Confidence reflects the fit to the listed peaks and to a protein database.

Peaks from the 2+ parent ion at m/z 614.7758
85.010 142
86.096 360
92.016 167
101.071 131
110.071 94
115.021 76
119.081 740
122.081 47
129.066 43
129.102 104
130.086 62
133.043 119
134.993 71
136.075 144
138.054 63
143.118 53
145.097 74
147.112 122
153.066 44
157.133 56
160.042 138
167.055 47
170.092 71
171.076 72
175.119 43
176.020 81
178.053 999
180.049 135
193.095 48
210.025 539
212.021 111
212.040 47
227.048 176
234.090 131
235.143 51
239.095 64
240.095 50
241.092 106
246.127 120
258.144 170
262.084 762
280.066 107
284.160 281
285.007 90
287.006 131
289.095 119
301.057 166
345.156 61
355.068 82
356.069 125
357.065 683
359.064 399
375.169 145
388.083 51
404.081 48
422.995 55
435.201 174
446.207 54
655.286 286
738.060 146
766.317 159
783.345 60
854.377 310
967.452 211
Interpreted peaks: 86.096 imm L/I | 101.071 imm Q | 129.102 y1-H2O | 130.086 y1-NH3 | 133.043 imm C(cam) | 136.075 imm Y | 147.112 y1 | 234.090 a2 | 258.144 y2-NH3 | 262.084 b2 | 345.156 int. C[Carbamidomethyl]LA | 375.169 b3 | 435.201 y3 | 446.207 b4 | 655.286 y5 | 766.317 y6-NH3 | 783.345 y6 | 854.377 y7 | 967.452 y8
Best hit: TC[Carbamidomethyl]LAQGYC[Carbamidomethyl]QK
Confidence: 0.99
Molecular formula: C50H81N15O17S2
Theoretical neutral mass: 1227.5376 Da
Error: -0.5 ppm
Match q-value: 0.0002
Protein: Progranulin (Grn, P28798)
Location: 407-416
Taxon: Mus musculus
Precursor neutral mass: 1227.537 Da
Termini: one end was not made by the enzyme
Order taken from the database: T1-C2, G6-Y7, C8-Q9

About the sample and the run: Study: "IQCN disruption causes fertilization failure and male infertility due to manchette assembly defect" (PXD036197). Source species: Mus musculus. Digest: trypsin. Instrument for these spectra: Q Exactive HF. These are deconvoluted peaks, so an ion of higher charge, the precursor included, can appear at its 1+ m/z.